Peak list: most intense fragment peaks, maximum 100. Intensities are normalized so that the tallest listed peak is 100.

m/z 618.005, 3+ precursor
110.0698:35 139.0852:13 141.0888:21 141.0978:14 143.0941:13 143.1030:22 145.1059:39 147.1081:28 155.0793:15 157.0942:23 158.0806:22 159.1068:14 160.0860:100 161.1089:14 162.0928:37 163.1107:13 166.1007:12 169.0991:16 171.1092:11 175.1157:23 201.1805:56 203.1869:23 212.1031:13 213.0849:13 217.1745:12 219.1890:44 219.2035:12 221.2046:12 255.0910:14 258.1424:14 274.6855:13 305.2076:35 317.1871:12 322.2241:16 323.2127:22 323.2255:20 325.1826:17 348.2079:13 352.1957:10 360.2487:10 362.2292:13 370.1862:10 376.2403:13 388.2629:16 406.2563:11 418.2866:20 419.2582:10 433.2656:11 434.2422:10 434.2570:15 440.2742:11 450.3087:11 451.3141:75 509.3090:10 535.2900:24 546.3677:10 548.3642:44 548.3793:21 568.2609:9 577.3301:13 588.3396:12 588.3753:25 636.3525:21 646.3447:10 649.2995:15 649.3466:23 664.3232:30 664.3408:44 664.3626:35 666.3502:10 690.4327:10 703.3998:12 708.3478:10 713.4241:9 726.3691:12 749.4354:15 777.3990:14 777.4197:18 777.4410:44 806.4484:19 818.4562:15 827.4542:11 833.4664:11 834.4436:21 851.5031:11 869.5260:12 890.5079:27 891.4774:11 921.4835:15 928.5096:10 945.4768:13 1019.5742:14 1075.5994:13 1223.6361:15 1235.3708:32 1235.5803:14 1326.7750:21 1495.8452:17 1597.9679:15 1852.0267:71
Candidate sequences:
1) (itraq8)-ETEILQMDHK(itraq8)	secure, 99%
Formula: C66[13C]14H134N20[15N]2O25S; Monoisotopic mass: 1851.0022 Da; Share of listed intensity explained: 19%; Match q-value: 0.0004; Measured neutral mass: 1850.993 Da; Stretches of unproven order: none
Annotated peaks: 110.0698 [imm. H]; 406.2563 [a1]; 434.2570 [b1]; 451.3141 [y1]; 535.2900 [b2]; 588.3753 [y2]; 636.3525 [a3]; 664.3408 [b3]; 703.3998 [y3]; 749.4354 [a4]; 777.4197 [b4]; 834.4436 [y4]; 890.5079 [b5]; 945.4768 [y5-17]; 1075.5994 [y6]

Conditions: Sample origin: Mus musculus. Sample details: material: cultured fibroblast cells; time: 24 h treatment; medium: DMEM with 10% fetal bovine serum; mixed in run: normal NIH-3T3 and Ras-transformed NIH-3T3 cells treated with vehicle (DMSO), geldanamycin, PU-H71 or pochoxime A. Proteolysis was carried out with trypsin. The measurements were made on TripleTOF 5600.